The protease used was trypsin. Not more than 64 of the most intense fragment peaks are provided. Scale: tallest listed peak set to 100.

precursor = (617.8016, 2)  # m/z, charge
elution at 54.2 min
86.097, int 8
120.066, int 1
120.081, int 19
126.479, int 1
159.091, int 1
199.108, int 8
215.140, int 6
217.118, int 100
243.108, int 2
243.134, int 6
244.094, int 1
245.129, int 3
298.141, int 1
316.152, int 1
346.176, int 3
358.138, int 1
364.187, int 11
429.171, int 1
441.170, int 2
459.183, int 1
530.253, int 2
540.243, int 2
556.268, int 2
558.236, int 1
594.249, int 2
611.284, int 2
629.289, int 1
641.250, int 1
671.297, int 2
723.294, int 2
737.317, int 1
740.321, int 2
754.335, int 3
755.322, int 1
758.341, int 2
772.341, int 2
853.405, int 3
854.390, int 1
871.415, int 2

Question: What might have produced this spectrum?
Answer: IEANQDTVFPT [secure, 99%]

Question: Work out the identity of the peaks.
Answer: {"Imm-L/I": 86.097, "y1": 120.066, "Imm-F": 120.081, "y2-H2O": 199.108, "a2": 215.140, "y2": 217.118, "NQ internal": 243.108, "b2": 243.134, "QD internal": 244.094, "FP internal": 245.129, "DTV-H2O internal": 298.141, "DTV internal": 316.152, "y3-H2O": 346.176, "NQD internal": 358.138, "y3": 364.187, "ANQD internal": 429.171, "NQDT internal": 459.183, "b5": 556.268, "b6": 671.297, "b7-H2O": 754.335, "b7-NH3": 755.322, "b7": 772.341, "b8-H2O": 853.405, "b8-NH3": 854.390, "b8": 871.415}

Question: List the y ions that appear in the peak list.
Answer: y1, y2 and y3.

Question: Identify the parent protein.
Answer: Peptidase A1 domain-containing protein (SMACR_07843, A0A8S8ZLD4), residues 446 to 456.

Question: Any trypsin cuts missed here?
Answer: None were missed.

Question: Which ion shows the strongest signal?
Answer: The annotation at m/z 217.118 is y2, which stands for the last 2 residues (PT), charge 1+.